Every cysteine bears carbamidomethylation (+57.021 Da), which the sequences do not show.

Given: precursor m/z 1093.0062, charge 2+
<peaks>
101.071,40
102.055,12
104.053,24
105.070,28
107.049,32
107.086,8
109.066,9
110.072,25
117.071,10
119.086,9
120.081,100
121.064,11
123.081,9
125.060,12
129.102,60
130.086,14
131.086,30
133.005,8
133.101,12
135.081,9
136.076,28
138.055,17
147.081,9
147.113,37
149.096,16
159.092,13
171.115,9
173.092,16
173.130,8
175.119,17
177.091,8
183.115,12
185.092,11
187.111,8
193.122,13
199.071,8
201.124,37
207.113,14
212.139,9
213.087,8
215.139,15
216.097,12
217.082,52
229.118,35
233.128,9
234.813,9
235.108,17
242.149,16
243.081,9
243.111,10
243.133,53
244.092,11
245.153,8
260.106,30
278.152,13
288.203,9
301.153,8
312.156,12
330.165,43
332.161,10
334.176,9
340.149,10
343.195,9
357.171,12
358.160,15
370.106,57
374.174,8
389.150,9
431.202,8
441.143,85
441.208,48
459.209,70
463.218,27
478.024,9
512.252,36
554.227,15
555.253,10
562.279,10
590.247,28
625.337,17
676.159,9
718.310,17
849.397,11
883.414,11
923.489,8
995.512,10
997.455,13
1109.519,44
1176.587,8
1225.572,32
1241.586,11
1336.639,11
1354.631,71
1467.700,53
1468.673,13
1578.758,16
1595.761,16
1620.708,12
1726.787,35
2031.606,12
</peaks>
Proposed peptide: TDLEMQIES(+27.99)LNEELAYMK
Match confidence: high, 90%
Runners-up: none in contention
Modifications: formylation on S9
Molecular formula: C93H149N21O35S2
Theoretical neutral mass: 2183.9966 Da
Precursor error: +0.6 ppm
Backbone bonds with an ion: 13 of 17
Neutral mass: 2183.998 Da
Residues whose order the peaks leave open: T1-D2, S9-L10, A15-Y16
Fragment assignments: 101.071: Q immonium, 102.055: E immonium, 104.053: M immonium, 129.102: y(1)-H2O, 130.086: y(1)-NH3, 136.076: Y immonium, 147.113: y(1), 199.071: b(2)-H2O, 217.082: b(2), 278.152: y(2), 312.156: b(3)-H2O, 330.165: b(3), 340.149: internal DLE-H2O, 358.160: internal DLE, 374.174: internal LEM, 389.150: internal EMQ, 459.209: b(4), 512.252: y(4), 590.247: b(5), 625.337: y(5), 718.310: b(6), 883.414: y(7), 997.455: y(8), 1225.572: y(10), 1354.631: y(11), 1467.700: y(12), 1578.758: y(13)-NH3, 1595.761: y(13), 1726.787: y(14)

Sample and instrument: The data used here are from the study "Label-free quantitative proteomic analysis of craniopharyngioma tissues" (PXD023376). Sample organism: Homo sapiens. Proteins were proteolysed with trypsin. Mass spectrometer: Q Exactive Plus. Fragmentation method: HCD.